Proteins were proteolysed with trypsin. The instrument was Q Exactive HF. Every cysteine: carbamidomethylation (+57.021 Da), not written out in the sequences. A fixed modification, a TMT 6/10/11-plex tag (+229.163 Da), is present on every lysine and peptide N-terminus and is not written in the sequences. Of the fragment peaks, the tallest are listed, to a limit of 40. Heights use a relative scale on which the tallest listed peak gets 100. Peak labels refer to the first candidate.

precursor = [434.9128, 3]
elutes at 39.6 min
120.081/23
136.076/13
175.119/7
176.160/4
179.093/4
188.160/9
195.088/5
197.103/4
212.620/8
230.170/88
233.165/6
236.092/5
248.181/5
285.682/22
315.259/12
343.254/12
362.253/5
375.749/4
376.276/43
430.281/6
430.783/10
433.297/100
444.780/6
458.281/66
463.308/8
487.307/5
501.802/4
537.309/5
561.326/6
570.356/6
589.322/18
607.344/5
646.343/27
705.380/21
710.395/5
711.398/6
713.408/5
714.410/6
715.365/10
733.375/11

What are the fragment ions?
376.28 = y(1) +K | 433.30 = y(2) +G | 570.36 = y(3) +H | 285.68 = y(3)++ | 714.41 = y(5) +GS | 343.25 = b(1) +I | 458.28 = b(2) +D | 589.32 = b(3) +M | 646.34 = b(4) +G | 733.38 = b(5) +S | 715.37 = b(5)-H2O | 315.26 = a(1) | 430.28 = a(2) | 561.33 = a(3) | 705.38 = a(5) | 195.09 = int HG | 230.17 = intact tag

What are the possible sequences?
IDMGSHGK (99%)